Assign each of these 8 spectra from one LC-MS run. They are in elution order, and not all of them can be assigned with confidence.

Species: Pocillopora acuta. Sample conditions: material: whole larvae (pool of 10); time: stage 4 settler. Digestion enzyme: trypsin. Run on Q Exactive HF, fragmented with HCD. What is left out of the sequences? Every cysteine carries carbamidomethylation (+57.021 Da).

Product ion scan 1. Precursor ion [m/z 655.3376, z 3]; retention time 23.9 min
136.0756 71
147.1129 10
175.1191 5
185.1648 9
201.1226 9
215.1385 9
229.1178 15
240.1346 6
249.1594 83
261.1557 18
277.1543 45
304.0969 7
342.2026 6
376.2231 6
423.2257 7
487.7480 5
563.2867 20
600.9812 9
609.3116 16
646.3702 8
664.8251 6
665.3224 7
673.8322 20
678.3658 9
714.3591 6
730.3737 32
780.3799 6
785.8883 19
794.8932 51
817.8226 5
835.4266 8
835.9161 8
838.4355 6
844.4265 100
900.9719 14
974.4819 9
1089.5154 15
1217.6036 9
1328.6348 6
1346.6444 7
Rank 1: YLVEIEKDEEREAVGGK
Chance of being right: 99%
Error: +0.6 ppm; Bonds covered: 11 of 16; Precursor neutral mass: 1962.991 Da
Peak identities:
147.1129,y1
261.1557,y3
423.2257,y8 2+
974.4819,y9
487.7480,y9 2+
1089.5154,y10
1217.6036,y11
609.3116,y11 2+
1346.6444,y12
673.8322,y12 2+
730.3737,y13 2+
794.8932,y14 2+
844.4265,y15 2+
563.2867,y15 3+
900.9719,y16 2+
600.9812,y16 3+
277.1543,b2
376.2231,b3
1328.6348,y12-H2O
664.8251,y12-H2O 2+
665.3224,y12-NH3 2+
785.8883,y14-H2O 2+
835.4266,y15-H2O 2+
835.9161,y15-NH3 2+
249.1594,a2
201.1226,internal-VE-CO
229.1178,internal-VE
342.2026,internal-LVE
136.0756,Y immonium

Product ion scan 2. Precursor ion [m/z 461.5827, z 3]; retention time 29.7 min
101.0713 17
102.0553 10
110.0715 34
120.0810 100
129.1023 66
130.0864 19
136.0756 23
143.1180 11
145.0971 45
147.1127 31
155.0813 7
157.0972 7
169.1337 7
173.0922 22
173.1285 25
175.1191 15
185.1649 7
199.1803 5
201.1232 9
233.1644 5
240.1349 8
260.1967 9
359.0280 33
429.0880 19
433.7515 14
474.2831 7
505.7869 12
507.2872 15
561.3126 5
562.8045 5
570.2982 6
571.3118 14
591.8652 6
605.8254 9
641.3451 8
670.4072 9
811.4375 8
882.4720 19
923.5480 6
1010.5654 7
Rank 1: TAAEKAEQFFLK
Chance of being right: 99%
Error: +1.5 ppm; Bonds covered: 7 of 11; Precursor neutral mass: 1381.726 Da
Peak identities:
147.1127,y1
260.1967,y2
811.4375,y6
882.4720,y7
1010.5654,y8
505.7869,y8 2+
605.8254,y10 2+
641.3451,y11 2+
173.0922,b2
129.1023,y1-H2O
130.0864,y1-NH3
155.0813,b2-H2O
145.0971,a2
101.0713,Q immonium
102.0553,E immonium
120.0810,F immonium

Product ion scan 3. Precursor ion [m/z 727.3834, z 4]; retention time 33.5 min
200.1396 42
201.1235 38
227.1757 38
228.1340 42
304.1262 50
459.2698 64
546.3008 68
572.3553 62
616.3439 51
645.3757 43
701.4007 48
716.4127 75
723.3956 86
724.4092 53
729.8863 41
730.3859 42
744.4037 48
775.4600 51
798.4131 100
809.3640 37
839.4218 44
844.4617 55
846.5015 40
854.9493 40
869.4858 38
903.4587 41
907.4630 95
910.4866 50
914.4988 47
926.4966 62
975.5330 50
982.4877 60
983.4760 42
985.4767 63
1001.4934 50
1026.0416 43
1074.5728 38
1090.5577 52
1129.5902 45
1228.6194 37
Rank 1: AKADQDNLTIQIHDLTGEVQAVKQDR
Chance of being right: 90%
Error: +5.2 ppm; Bonds covered: 12 of 25; Precursor neutral mass: 2905.504 Da
Peak identities:
546.3008,y4
645.3757,y5
716.4127,y6
844.4617,y7
1129.5902,y10
729.8863,y13 2+
798.4131,y14 2+
854.9493,y15 2+
975.5330,y17 2+
1026.0416,y18 2+
200.1396,b2
982.4877,b18 2+
926.4966,y8-NH3
910.4866,y16-NH3 2+
730.3859,y13 2+ 13C

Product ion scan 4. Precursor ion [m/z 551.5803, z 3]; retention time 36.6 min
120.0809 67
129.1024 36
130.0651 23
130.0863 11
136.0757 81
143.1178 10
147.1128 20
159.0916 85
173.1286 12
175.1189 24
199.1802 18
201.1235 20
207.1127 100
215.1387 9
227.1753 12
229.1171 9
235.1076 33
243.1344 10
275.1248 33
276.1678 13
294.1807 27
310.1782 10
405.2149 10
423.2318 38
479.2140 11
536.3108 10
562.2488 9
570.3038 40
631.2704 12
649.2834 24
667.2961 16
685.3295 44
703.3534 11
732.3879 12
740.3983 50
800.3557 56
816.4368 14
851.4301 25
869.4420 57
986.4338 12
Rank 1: HHGFTSWDDFFTR
Chance of being right: 99%
Error: +1.4 ppm; Bonds covered: 9 of 12; Precursor neutral mass: 1651.719 Da
Peak identities:
175.1189,y1
276.1678,y2
423.2318,y3
570.3038,y4
685.3295,y5
800.3557,y6
986.4338,y7
275.1248,b2
479.2140,b4
667.2961,b6
562.2488,b5-H2O
649.2834,b6-H2O
120.0809,F immonium
159.0916,W immonium

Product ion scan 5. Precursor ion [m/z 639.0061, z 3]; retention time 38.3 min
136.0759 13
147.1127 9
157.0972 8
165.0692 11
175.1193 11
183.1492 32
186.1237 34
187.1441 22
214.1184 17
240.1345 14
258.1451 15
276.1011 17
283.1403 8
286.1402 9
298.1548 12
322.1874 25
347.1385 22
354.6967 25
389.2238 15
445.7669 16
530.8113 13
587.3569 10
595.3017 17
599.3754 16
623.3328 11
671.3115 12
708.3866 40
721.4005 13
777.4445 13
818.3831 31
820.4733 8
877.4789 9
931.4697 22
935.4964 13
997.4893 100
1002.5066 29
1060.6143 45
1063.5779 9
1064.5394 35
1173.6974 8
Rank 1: IPRPPM(ox)PIPYNPFFGR
Chance of being right: 90%
Error: -0.5 ppm; Bonds covered: 4 of 15; Precursor neutral mass: 1913.996 Da
Peak identities:
175.1193,y1
623.3328,y5
997.4893,y8
708.3866,b6
354.6967,b6 2+
183.1492,a2
595.3017,internal-PRPPM(ox)
136.0759,Y immonium

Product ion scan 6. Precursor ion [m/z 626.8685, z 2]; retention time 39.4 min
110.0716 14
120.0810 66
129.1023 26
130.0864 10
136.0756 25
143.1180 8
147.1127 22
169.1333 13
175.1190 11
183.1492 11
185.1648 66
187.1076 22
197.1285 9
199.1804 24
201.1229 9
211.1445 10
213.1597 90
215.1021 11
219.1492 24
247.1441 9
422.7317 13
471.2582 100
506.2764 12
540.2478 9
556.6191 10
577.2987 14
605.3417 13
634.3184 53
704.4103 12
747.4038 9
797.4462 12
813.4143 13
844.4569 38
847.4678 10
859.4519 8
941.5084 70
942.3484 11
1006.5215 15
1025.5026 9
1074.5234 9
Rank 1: IVVPPLPGDAFK
Chance of being right: 99%
Error: -0.2 ppm; Bonds covered: 6 of 11; Precursor neutral mass: 1251.722 Da
Peak identities:
147.1127,y1
634.3184,y6
747.4038,y7
844.4569,y8
422.7317,y8 2+
941.5084,y9
471.2582,y9 2+
213.1597,b2
129.1023,y1-H2O
130.0864,y1-NH3
185.1648,a2
169.1333,internal-VP-CO
183.1492,internal-PL-CO
197.1285,internal-VP
211.1445,internal-PL
577.2987,internal-PPLPGD
120.0810,F immonium

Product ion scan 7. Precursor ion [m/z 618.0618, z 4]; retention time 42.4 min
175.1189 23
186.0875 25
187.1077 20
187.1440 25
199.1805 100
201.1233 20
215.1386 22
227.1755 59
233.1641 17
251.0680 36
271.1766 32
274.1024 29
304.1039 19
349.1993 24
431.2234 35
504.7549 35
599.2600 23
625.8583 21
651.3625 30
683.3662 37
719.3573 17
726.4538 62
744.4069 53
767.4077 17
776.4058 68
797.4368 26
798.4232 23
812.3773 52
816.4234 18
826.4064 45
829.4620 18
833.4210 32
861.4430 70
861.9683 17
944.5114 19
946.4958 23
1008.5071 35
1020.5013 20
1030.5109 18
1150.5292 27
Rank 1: VGSPTIGGFVDVTGDLQGAQAHTEL
Chance of being right: 60%
Close rivals: other (40%)
Precursor neutral mass: 2468.218 Da
Peak identities:
826.4064,y8
816.4234,b9
1030.5109,b11
798.4232,b9-H2O

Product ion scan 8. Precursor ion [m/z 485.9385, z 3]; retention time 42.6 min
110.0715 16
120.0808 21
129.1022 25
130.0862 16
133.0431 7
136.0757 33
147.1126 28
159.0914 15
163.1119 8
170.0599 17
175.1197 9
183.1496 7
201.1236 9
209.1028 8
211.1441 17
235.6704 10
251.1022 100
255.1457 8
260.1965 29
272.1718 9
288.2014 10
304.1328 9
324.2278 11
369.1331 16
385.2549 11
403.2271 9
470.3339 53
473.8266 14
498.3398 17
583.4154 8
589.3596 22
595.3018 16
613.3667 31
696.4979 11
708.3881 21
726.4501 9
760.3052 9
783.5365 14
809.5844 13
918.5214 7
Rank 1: DYCAHLLIPLLK
Chance of being right: 99%
Error: -1.3 ppm; Bonds covered: 8 of 11; Precursor neutral mass: 1454.794 Da
Peak identities:
147.1126,y1
260.1965,y2
470.3339,y4
235.6704,y4 2+
583.4154,y5
696.4979,y6
809.5844,y7
473.8266,y8 2+
589.3596,y10 2+
760.3052,b6
129.1022,y1-H2O
130.0862,y1-NH3
251.1022,a2
183.1496,internal-IP-CO
209.1028,internal-AH
211.1441,internal-IP
324.2278,internal-LIP
369.1331,internal-CAH
110.0715,H immonium
133.0431,C(cam) immonium
136.0757,Y immonium
Another precursor seems to contribute: NDQGEALLDILPR/3 at m/z 485.26, with y1 175.1197, y2 272.1718, y3 385.2549, y4 498.3398, y5 613.3667, y6 726.4501